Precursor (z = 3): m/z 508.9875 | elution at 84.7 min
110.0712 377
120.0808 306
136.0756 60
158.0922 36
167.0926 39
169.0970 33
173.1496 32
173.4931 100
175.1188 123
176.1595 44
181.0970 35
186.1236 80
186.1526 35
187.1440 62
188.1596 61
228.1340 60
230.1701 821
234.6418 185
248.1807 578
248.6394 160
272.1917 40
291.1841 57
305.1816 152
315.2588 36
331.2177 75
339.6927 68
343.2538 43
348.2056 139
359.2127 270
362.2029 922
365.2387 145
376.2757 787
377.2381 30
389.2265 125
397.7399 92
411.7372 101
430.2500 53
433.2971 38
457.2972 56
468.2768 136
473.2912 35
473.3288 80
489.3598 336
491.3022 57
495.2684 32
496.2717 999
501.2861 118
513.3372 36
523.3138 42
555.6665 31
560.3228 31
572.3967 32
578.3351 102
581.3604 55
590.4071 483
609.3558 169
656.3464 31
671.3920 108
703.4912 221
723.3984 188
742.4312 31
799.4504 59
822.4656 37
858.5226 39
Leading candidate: (tmt)-EHINVLTLK(tmt), secure, 99%
Precursor mass error: -2.3 ppm; Bond coverage: 8 of 8; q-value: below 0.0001; Measured neutral mass: 1523.941 Da; Residues the ladder does not order: none
Fragment annotation: H immonium 110.0712, int(IN) 228.1340, tag ion 230.1701, b2(2+) 248.6394, b3(2+) 305.1816, a1 331.2177, b1 359.2127, b4(2+) 362.2029, y1 376.2757, b5(2+) 411.7372, b6(2+) 468.2768, y2 489.3598, b2 496.2717, y3-H2O 572.3967, a3 581.3604, y3 590.4071, b3 609.3558, y4 703.4912, b4 723.3984, b5 822.4656

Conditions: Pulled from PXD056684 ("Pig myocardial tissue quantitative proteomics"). The sample material stems from Sus scrofa domesticus. The sample was digested using trypsin. Precursors were fragmented using HCD; instrument: Orbitrap Fusion.